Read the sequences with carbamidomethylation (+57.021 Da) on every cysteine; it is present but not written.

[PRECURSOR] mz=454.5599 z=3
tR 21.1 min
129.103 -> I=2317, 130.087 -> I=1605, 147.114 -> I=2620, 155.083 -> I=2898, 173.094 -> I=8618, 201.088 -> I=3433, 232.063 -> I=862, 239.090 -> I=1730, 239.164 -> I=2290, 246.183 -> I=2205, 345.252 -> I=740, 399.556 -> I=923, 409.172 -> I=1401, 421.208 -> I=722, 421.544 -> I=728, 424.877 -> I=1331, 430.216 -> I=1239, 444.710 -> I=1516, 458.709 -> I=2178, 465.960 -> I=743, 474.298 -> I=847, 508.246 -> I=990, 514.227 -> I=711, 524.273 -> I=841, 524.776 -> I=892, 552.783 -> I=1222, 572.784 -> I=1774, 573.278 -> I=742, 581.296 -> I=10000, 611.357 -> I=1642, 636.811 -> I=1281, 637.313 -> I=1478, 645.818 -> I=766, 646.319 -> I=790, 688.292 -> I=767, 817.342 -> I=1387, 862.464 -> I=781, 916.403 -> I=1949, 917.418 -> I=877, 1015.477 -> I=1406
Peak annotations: 147.114: y1+ +K, 246.183: y2+ +V, 345.252: y3+ +V, 474.298: y4+ +E, 611.357: y5+ +H, 862.464: y7+ +NH, 524.273: y9++ +GQ, 552.783: y10++ +G, 581.296: y11++ +G, 645.818: y12++ +E, 201.088: b2+ +AE, 129.103: y1-H2O+, 130.087: y1-NH3+, 572.784: y11-NH3++, 636.811: y12-H2O++, 173.094: a2+, 524.776: y9++ iso1, 637.313: y12-H2O++ iso1, 646.319: y12++ iso1
Candidate peptides:
1) AEGGGQNHHEVVK [0.99]
Modifications: none; Elemental formula: C56H88N20O20; Calculated mass: 1360.6484 Da; Mass error: +7.0 ppm; Matched intensity: 62%; Bond coverage: 10 of 12; Protein match: Vascular endothelial growth factor A, long form (VEGFA, P15692); Residues: 210-222; Organism: Homo sapiens; Residues whose order the peaks leave open: G5-Q6, N7-H8

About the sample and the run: The sample was taken from Homo sapiens. These are HCD spectra.